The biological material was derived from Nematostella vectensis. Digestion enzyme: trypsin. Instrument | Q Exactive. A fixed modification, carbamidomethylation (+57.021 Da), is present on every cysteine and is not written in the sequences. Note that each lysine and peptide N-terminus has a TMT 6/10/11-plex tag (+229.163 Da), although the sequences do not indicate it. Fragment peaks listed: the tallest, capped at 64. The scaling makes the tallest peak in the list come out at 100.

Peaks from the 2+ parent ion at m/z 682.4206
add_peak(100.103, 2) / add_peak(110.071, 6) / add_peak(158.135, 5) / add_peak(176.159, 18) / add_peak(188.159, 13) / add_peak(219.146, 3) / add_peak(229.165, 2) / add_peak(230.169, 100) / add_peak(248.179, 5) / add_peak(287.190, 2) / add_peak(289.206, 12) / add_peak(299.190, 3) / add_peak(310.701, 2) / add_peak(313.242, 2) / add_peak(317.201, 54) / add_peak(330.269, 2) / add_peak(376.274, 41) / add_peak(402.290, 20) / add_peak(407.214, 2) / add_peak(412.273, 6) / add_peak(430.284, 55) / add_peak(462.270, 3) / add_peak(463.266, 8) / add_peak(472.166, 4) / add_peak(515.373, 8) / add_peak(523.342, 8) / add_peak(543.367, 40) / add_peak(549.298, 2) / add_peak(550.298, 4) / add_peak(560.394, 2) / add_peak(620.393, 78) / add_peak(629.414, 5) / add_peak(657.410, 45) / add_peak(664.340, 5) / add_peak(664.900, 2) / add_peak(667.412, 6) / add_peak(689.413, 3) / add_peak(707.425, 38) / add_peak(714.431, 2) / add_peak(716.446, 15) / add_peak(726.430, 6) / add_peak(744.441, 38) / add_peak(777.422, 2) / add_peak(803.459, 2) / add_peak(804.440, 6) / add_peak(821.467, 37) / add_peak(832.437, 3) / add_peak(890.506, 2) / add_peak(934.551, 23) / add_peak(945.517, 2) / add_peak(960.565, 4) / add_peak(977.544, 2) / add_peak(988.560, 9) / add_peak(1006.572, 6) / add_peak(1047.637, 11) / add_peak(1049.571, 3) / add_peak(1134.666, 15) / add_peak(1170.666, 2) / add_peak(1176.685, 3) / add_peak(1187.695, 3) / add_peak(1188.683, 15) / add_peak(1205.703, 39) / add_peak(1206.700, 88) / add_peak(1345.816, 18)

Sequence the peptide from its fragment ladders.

In neutral form, the 2+ precursor at m/z 682.4206 has a mass of 1362.827 Da.

With water plus a proton (19.018) as the starting point, the y ladder from the C-terminus reads:
y1 376.274: +357.256 = K(+229.16)
y2 523.342: +147.068 = F
y3 620.393: +97.051 = P
y4 707.425: +87.032 = S
y5 821.467: +114.042 = N
y6 934.551: +113.084 = L/I
y7 1047.637: +113.086 = L/I
Gap between the last y ion and the whole peptide (MH+): 316.20 = S with the terminal +229.16

b series | from N-terminus | start H+ (1.007):
b1 317.201: +316.194 = S with the terminal +229.16
b2 430.284: +113.083 = L/I
b3 543.367: +113.083 = L/I
b4 657.410: +114.043 = N
b5 744.441: +87.031 = S
b7 988.560: +244.119 = a gap that may be F + P, or L/I + M (this step gives no order)
Subtract the last b ion from the whole peptide (MH+, less water): 357.26 = K(+229.16)

The peptide in the match is SLLNSPFK, at 1362.828 Da by calculation. These steps cannot tell L from I.

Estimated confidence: 99%
Marked peaks: 230.169 intact tag, 289.206 a1, 317.201 b1, 376.274 y1, 402.290 a2, 412.273 b2-H2O, 430.284 b2, 515.373 a3, 523.342 y2, 543.367 b3, 620.393 y3, 629.414 a4, 657.410 b4, 689.413 y4-H2O, 707.425 y4, 716.446 a5, 726.430 b5-H2O, 744.441 b5, 803.459 y5-H2O, 804.440 y5-NH3, 821.467 y5, 934.551 y6, 960.565 a7, 988.560 b7, 1047.637 y7